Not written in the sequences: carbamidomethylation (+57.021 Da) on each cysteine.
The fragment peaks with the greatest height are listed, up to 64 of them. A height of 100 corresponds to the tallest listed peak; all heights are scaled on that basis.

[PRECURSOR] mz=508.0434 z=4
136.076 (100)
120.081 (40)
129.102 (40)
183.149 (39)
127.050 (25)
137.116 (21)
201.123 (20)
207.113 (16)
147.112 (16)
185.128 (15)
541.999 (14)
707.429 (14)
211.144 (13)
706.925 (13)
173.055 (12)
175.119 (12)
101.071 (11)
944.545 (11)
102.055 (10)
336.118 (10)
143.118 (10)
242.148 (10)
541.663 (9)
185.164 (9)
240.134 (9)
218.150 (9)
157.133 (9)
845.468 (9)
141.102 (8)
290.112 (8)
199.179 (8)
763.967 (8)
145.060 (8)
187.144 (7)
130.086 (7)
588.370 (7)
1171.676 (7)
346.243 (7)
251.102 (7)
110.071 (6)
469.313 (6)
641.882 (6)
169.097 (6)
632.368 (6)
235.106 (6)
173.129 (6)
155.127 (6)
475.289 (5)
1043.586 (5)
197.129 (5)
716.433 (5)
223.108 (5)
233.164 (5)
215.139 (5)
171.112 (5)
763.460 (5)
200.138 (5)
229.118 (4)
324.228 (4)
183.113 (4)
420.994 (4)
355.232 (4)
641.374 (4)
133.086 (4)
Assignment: GDYAPILQKVVEQLEKAK
Reliability: very strong
Mods: none
Formula: C92H153N23O28
Error: +9.3 ppm
Protein: Dipeptidyl peptidase 3 (DPP3, Q9NY33)
Species: Homo sapiens
Order not shown by the fragments: G1-D2, L7-V10
Matched peaks:
147.112 y1
218.150 y2
346.243 y3
475.289 y4
588.370 y5
716.433 y6
845.468 y7
944.545 y8
706.925 y12++
763.460 y13++
541.663 y14+++
173.055 b2
336.118 b3
129.102 y1-H2O
130.086 y1-NH3
200.138 y2-H2O
201.123 y2-NH3
641.374 y11-H2O++
145.060 a2
324.228 int(PIL)
355.232 int(ILQ)
469.313 int(LQKV)
101.071 imm(Q)
102.055 imm(E)
136.076 imm(Y)
541.999 y14+++ isotope
641.882 y11-H2O++ isotope
707.429 y12++ isotope
763.967 y13++ isotope

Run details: Taxonomy: Homo sapiens. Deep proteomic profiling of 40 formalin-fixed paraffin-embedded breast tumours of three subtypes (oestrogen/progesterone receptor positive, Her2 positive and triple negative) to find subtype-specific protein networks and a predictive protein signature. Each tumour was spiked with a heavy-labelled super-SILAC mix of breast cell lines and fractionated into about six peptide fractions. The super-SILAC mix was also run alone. The digest was prepared with trypsin. How were the ions fragmented? By HCD.